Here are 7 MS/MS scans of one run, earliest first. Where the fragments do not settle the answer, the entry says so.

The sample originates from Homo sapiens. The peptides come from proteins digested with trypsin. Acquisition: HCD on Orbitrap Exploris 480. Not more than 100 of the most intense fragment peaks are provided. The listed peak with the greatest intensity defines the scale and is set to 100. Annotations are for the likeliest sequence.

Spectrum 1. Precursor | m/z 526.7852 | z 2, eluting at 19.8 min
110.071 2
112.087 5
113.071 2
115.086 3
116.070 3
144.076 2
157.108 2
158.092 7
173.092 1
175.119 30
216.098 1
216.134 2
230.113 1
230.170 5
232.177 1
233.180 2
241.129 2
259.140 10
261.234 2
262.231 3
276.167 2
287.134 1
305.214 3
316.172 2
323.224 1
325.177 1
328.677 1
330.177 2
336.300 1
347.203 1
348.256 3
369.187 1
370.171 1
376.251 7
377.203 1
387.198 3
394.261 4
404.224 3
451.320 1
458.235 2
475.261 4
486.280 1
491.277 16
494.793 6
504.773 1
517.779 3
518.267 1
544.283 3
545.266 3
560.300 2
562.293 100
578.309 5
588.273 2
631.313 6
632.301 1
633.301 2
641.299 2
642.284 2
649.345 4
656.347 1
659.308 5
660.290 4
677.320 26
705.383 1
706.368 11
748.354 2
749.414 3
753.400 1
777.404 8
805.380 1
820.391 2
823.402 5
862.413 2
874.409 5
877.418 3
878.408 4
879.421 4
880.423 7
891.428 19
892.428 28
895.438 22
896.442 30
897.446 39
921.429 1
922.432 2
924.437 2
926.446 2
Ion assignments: y1 +R at 175.119, y2 +T at 276.167, y3 +A at 347.203, y4 +G at 404.224, y5 +A at 475.261, y6 +S at 562.293, y7 +N[+0.9840] at 677.320, b1 +[+304.2071]-A at 376.251, b2 +N[+0.9840] at 491.277, b3 +S at 578.309, b4 +A at 649.345, b5 +G at 706.368, b6 +A at 777.404, y1-H2O at 157.108, y1-NH3 at 158.092, y2-NH3 at 259.140, y3-NH3 at 330.177, y4-NH3 at 387.198, y5-NH3 at 458.235, y6-H2O at 544.283, y6-NH3 at 545.266, y7-H2O at 659.308, y7-NH3 at 660.290, b3-H2O at 560.300, a1 at 348.256, a6 at 749.414, prec-H2O 2+ at 517.779, prec-NH3 2+ at 518.267, internal AT at 173.092, internal SAG at 216.098, internal GAT at 230.113, internal SAGA at 287.134, imm. R-NH3 at 112.087, whole tag at 305.214
Top hit: [+304.2071]-AN[+0.9840]SAGATR (0.99)
Error: -2.3 ppm | Share of listed intensity explained: 53% | Protein match: Gelsolin (GSN, P06396) | Protein's organism: Homo sapiens | Observed mass: 1051.556 Da

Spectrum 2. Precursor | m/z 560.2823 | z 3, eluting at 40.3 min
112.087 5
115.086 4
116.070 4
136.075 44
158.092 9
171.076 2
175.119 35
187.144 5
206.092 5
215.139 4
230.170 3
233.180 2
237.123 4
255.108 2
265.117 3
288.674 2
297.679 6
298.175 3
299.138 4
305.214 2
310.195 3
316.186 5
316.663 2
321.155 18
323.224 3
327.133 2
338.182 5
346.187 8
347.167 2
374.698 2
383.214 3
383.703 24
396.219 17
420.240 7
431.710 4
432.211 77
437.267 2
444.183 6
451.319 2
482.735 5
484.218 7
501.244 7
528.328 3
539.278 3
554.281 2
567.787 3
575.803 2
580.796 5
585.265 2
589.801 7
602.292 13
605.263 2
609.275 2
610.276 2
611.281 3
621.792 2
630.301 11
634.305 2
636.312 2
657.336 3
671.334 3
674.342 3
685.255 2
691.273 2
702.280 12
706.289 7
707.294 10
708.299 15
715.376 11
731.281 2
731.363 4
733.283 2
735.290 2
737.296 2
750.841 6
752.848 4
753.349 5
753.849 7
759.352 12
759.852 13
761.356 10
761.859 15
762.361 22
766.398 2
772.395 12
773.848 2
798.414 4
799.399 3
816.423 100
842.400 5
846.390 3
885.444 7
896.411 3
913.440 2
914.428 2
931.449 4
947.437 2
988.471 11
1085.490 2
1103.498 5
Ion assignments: y1 +R at 175.119, y2 +Y at 338.182, y3 +Y at 501.244, y4 +T at 602.292, y5 +L at 715.376, y6 +T at 816.423, y7 +N[+0.9840] at 931.449, y8 +G at 988.471, y9 +D at 1103.498, y10 2+ +R at 630.301, b1 +[+304.2071]-D at 420.240, b2 2+ +R at 288.674, b3 2+ +D at 346.187, b4 2+ +G at 374.698, b5 2+ +N[+0.9840] at 432.211, b6 2+ +T at 482.735, b7 2+ +L at 539.278, b8 2+ +T at 589.801, b9 2+ +Y at 671.334, y1-NH3 at 158.092, y2-NH3 at 321.155, y3-NH3 at 484.218, y4-NH3 at 585.265, y6-H2O at 798.414, y6-NH3 at 799.399, y7-H2O at 913.440, y7-NH3 at 914.428, y9-H2O at 1085.490, y10-NH3 2+ at 621.792, b3-NH3 at 674.342, b4-NH3 at 731.363, b5-NH3 at 846.390, b6-NH3 at 947.437, b8-H2O 2+ at 580.796, prec-H2O 3+ at 554.281, internal TL-CO at 187.144, internal TL at 215.139, internal TY-CO at 237.123, internal TY at 265.117, internal TLT-H2O at 298.175, internal YY-CO at 299.138, internal TLT at 316.186, internal YY at 327.133, internal RDGN[+0.9840] at 444.183, imm. R-NH3 at 112.087, imm. Y at 136.075, whole tag at 305.214
Top hit: [+304.2071]-DRDGN[+0.9840]TLTYYR (0.99)
Error: -1.9 ppm | Share of listed intensity explained: 62% | Protein match: Complement component C9 (C9, P02748) | Protein's organism: Homo sapiens | Observed mass: 1677.825 Da

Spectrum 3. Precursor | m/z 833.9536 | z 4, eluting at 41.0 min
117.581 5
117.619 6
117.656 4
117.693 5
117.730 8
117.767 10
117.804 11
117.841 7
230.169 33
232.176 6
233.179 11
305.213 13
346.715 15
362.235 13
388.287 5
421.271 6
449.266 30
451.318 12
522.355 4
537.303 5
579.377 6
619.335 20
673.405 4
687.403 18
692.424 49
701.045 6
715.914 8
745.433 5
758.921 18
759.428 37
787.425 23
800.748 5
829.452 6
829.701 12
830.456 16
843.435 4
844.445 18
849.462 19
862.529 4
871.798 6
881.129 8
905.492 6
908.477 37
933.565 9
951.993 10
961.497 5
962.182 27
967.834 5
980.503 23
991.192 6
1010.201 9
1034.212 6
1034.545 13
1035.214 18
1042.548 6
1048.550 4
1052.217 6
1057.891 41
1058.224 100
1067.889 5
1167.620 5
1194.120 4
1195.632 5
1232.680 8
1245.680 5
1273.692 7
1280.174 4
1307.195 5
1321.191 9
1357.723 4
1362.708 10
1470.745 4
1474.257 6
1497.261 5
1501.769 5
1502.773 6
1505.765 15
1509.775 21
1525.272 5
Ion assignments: y1 +K[+304.2071] at 451.318, y2 +A at 522.355, y3 +G at 579.377, y4 +P[+15.9949] at 692.424, y4 2+ at 346.715, y6 +GL at 862.529, y7 +A at 933.565, y10 +P[+15.9949]GE at 1232.680, y13 2+ +AGR at 758.921, y16 2+ +P[+15.9949]GE at 908.477, y17 2+ +S at 951.993, y18 2+ +G at 980.503, y20 3+ +PK[+304.2071] at 830.456, y21 2+ +G at 1273.692, y21 3+ at 849.462, y23 2+ +PA at 1357.723, y23 3+ at 905.492, y25 3+ +P[+15.9949]G at 962.182, y26 3+ +S at 991.192, b1 +[+304.2071]-G at 362.235, b2 +S at 449.266, b4 +P[+15.9949]G at 619.335, b6 +PA at 787.425, b7 +G at 844.445, b9 2+ +PK[+304.2071] at 687.403, b10 2+ +G at 715.914, b11 2+ +S at 759.428, b17 3+ at 701.045, b20 3+ +P[+15.9949]GE at 800.748, b22 3+ +AG at 843.435, b23 2+ +L at 1321.191, b23 3+ at 881.129, b26 3+ +P[+15.9949]GA at 961.497, b17-NH3 2+ at 1042.548, a2 at 421.271, prec-H2O 4+ at 829.452, prec-NH3 4+ at 829.701, whole tag at 305.213
Top hit: [+304.2071]-GSP[+15.9949]GPAGPK[+304.2071]GSP[+15.9949]GEAGRP[+15.9949]GEAGLP[+15.9949]GAK[+304.2071] (0.75)
Observed mass: 3331.785 Da

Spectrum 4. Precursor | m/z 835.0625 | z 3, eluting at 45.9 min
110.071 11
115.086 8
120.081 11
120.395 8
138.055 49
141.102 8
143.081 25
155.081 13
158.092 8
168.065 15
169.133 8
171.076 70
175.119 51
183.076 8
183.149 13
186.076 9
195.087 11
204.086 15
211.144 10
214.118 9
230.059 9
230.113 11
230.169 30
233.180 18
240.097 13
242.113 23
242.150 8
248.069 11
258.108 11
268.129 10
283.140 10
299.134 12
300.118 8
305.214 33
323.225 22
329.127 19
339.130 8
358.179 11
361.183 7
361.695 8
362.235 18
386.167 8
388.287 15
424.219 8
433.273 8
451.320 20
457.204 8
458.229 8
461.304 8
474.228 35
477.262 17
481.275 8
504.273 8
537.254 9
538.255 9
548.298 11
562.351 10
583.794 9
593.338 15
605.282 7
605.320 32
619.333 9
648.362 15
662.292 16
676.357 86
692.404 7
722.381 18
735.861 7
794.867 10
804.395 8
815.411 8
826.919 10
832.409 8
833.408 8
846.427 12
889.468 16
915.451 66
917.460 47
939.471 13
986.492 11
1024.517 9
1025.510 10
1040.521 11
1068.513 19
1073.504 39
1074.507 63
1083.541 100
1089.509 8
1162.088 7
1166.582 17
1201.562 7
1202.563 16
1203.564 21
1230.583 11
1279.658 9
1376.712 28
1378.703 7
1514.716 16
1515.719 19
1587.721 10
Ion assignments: y1 +R at 175.119, y3 +GE at 361.183, y4 +P[+15.9949] at 474.228, y6 +GM at 662.292, y10 at 1073.504, y10 2+ at 537.254, y12 +GA at 1201.562, b1 +[+304.2071]-G at 362.235, b2 +D at 477.262, b3 +A at 548.298, b4 +G at 605.320, b5 +A at 676.357, b7 +P[+15.9949]G at 846.427, b8 +A at 917.460, y1-NH3 at 158.092, y4-NH3 at 457.204, a5 at 648.362, a8 at 889.468, internal P[+15.9949]GS-H2O at 240.097, internal GAP[+15.9949] at 242.113, internal P[+15.9949]GS at 258.108, internal GAP[+15.9949]G at 299.134, internal P[+15.9949]GE at 300.118, internal P[+15.9949]GSQ at 386.167, whole tag at 305.214
Top hit: [+304.2071]-GDAGAP[+15.9949]GAP[+15.9949]GSQGAP[+15.9949]GLQGMP[+15.9949]GER (0.75)
Observed mass: 2502.166 Da

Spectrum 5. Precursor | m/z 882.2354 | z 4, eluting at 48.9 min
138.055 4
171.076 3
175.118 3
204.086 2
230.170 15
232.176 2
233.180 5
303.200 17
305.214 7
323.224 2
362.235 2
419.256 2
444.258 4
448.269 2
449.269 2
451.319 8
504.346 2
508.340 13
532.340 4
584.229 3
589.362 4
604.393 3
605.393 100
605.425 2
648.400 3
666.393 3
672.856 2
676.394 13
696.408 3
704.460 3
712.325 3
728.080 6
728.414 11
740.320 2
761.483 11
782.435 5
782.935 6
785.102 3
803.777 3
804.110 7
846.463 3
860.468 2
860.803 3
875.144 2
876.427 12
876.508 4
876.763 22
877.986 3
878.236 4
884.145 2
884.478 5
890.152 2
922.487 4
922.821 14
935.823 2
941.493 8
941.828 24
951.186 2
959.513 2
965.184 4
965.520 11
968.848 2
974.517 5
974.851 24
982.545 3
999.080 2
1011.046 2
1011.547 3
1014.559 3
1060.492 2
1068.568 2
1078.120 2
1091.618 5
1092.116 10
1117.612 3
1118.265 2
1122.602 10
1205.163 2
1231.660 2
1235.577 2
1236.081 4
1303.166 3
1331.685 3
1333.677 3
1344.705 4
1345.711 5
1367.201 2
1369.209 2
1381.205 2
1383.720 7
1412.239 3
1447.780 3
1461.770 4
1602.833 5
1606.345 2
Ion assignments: y1 +K[+304.2071] at 451.319, y2 +G at 508.340, y3 +P at 605.393, y3 2+ at 303.200, y4 +V at 704.460, y5 +G at 761.483, y6 +D at 876.508, y9 +P[+15.9949]GA at 1117.612, y11 +GG at 1231.660, y12 +P[+15.9949] at 1344.705, y12 2+ at 672.856, b1 +[+304.2071]-G at 362.235, b2 +G at 419.256, b3 +L at 532.340, b4 +G at 589.362, b5 +S at 676.394, b7 +P[+15.9949]G at 846.463, b8 +P[+15.9949] at 959.513, b9 2+ +K[+304.2071] at 696.408, b11 2+ +GD at 782.435, b14 2+ +K[+304.2071]GE at 1091.618, b14 3+ at 728.080, b17 2+ +P[+15.9949]GG at 1205.163, b17 3+ at 803.777, b19 3+ +P[+15.9949]G at 860.468, b20 3+ +A at 884.145, b21 3+ +D at 922.487, b22 3+ +G at 941.493, b23 3+ +V at 974.517, a3 at 504.346, a5 at 648.400, prec-NH3 4+ at 877.986, internal P[+15.9949]G at 171.076, whole tag at 305.214, b14 3+ isotope at 728.414, b11 2+ isotope at 782.935, b17 3+ isotope at 804.110, b19 3+ isotope at 860.803, prec-NH3 4+ isotope at 878.236, b20 3+ isotope at 884.478, b22 3+ isotope at 941.828, b14 2+ isotope at 1092.116, y12 isotope at 1345.711
Top hit: [+304.2071]-GGLGSP[+15.9949]GP[+15.9949]K[+304.2071]GDK[+304.2071]GEP[+15.9949]GGP[+15.9949]GADGVPGK[+304.2071] (0.75)
Observed mass: 3524.912 Da

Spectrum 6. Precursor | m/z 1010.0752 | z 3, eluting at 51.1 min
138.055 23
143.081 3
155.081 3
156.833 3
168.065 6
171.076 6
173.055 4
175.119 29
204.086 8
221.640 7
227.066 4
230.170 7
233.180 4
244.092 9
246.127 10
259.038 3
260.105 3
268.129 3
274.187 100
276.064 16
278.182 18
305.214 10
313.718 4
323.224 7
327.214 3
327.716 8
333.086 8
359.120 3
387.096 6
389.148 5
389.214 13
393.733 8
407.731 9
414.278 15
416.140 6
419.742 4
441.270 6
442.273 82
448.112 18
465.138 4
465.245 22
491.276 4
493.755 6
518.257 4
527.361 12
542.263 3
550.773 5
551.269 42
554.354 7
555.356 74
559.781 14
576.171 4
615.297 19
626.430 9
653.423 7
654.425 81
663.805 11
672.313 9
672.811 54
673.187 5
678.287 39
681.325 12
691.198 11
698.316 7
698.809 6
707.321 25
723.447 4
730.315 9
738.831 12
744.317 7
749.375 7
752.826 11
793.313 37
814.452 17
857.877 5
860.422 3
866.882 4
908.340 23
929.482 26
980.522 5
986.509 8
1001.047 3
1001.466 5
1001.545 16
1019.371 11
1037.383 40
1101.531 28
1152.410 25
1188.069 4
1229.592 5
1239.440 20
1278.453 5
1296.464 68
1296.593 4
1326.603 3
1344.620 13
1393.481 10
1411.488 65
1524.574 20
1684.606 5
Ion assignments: y1 +R at 175.119, y2 +V at 274.187, y3 +D at 389.214, y4 +E at 518.257, y5 +C[+57.0215] at 678.287, y6 +D at 793.313, y7 +D at 908.340, y8 +E at 1037.383, y9 +D at 1152.410, y10 +S at 1239.440, y11 +G at 1296.464, y12 +D at 1411.488, y13 +L at 1524.574, y14 +C[+57.0215] at 1684.606, b1 +[+304.2071]-H at 442.273, b1 2+ at 221.640, b2 +L at 555.356, b2 2+ at 278.182, b3 +V at 654.425, b3 2+ at 327.716, b4 +C[+57.0215] at 814.452, b4 2+ at 407.731, b5 +N[+0.9840] at 929.482, b5 2+ at 465.245, b6 +G at 986.509, b6 2+ at 493.755, b7 +D at 1101.531, b7 2+ at 551.269, b8 +Q at 1229.592, b8 2+ at 615.297, b9 +D at 1344.620, b9 2+ at 672.811, b10 2+ +C[+57.0215] at 752.826, b12 2+ +LD at 866.882, y8-H2O at 1019.371, y11-H2O at 1278.453, y12-H2O at 1393.481, b7-H2O 2+ at 542.263, b9-H2O at 1326.603, b9-H2O 2+ at 663.805, b10-NH3 2+ at 744.317, b12-H2O 2+ at 857.877, a1 at 414.278, a2 at 527.361, a3 at 626.430, internal N[+0.9840]G at 173.055, internal DQ at 244.092, internal VC[+57.0215] at 260.105, internal C[+57.0215]N[+0.9840] at 276.064, internal C[+57.0215]N[+0.9840]G at 333.086, internal DQD at 359.120, internal DC[+57.0215]L at 389.148, internal N[+0.9840]GDQ at 416.140, internal C[+57.0215]N[+0.9840]GD at 448.112, whole tag at 305.214
Top hit: [+304.2071]-HLVC[+57.0215]N[+0.9840]GDQDC[+57.0215]LDGSDEDDC[+57.0215]EDVR (0.99)
Error: -1.7 ppm | Share of listed intensity explained: 79% | Protein match: Complement component C8 alpha chain (C8A, P07357) | Protein's organism: Homo sapiens | Observed mass: 3027.204 Da

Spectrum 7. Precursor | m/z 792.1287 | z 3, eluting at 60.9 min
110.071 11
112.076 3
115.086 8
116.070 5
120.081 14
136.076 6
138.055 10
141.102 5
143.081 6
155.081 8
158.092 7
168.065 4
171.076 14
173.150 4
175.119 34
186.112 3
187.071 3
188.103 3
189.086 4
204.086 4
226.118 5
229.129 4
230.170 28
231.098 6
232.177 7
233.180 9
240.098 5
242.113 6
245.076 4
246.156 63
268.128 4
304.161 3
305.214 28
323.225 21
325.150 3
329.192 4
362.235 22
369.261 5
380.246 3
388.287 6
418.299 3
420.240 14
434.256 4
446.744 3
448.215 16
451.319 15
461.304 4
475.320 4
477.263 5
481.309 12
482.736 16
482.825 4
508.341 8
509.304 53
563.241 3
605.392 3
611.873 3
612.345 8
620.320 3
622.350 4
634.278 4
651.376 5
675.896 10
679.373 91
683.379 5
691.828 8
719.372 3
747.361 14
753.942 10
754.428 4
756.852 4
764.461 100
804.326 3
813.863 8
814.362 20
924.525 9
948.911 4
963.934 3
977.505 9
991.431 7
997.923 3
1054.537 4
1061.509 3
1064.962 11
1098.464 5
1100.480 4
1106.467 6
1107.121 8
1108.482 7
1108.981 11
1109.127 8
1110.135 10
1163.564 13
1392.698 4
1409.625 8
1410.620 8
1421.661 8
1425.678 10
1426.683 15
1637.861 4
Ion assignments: y1 +R at 175.119, y2 +A at 246.156, y6 at 612.345, y7 +A at 683.379, y9 2+ +LA at 434.256, y10 +G at 924.525, b1 2+ +[+304.2071]-K[+304.2071] at 369.261, b3 2+ +IN at 482.825, b6 2+ +QEE at 675.896, b8 2+ +VG at 753.942, y1-NH3 at 158.092, y2-NH3 at 229.129, y3-H2O at 329.192, y14-NH3 at 1392.698, whole tag at 305.214
Top hit: [+304.2071]-K[+304.2071]INQEEVGLAAPAPTAR as its M+1 isotope (0.99)
Share of listed intensity explained: 19% | Protein match: Myeloid cell nuclear differentiation antigen (MNDA, P41218) | Protein's organism: Homo sapiens | Observed mass: 2373.364 Da (M+1 peak)